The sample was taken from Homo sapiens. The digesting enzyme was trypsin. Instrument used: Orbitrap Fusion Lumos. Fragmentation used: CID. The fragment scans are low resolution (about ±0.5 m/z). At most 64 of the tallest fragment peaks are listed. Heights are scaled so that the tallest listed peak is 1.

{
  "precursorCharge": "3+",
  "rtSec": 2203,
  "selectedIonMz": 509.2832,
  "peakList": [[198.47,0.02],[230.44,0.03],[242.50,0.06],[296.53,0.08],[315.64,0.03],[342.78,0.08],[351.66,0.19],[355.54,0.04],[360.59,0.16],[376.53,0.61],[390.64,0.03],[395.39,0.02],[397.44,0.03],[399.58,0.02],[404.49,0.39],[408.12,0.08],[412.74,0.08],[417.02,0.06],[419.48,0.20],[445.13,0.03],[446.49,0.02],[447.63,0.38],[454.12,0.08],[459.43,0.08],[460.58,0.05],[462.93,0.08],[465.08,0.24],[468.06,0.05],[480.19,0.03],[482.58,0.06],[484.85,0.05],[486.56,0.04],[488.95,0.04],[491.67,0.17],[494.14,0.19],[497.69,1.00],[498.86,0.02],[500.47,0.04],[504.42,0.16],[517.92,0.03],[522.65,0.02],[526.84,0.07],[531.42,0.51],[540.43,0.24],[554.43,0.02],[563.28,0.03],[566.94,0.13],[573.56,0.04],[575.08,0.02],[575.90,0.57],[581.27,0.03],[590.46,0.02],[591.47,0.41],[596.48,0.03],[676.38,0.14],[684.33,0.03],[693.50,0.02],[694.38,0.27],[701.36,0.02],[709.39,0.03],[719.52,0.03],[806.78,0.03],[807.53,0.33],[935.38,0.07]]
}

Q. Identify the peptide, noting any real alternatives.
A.
#1 [+229.1629]-S[+79.9663]PSLLQSGAK[+229.1629], 0.98

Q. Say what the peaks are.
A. 376.53 is y1, 575.90 is b9^2, 531.42 is b8-H2O^2, 591.47 is y4, 404.49 is b5^2, 807.53 is b5, 694.38 is b4, 540.43 is b8^2, 419.48 is b6-H3PO4^2, 491.67 is b8-H3PO4^2, 504.42 is y3, 360.59 is y5^2, 676.38 is b4-H2O, 566.94 is b9-H2O^2, 459.43 is b6-H2O^2, 296.53 is y4^2, 462.93 is b7-H3PO4^2, 526.84 is b9-H3PO4^2, 417.02 is y6^2, 719.52 is y5, 581.27 is b3, 563.28 is b3-H2O, 596.48 is b4-H3PO4

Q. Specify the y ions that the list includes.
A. y1, y3, y4, y5 and y6.

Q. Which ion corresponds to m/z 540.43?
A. m/z 540.43 is due to b8^2, that is, the first 8 residues (SPSLLQSG), charge 2+.

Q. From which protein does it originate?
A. Myb-binding protein 1A (MYBBP1A, Q9BQG0), residues 1308 to 1317.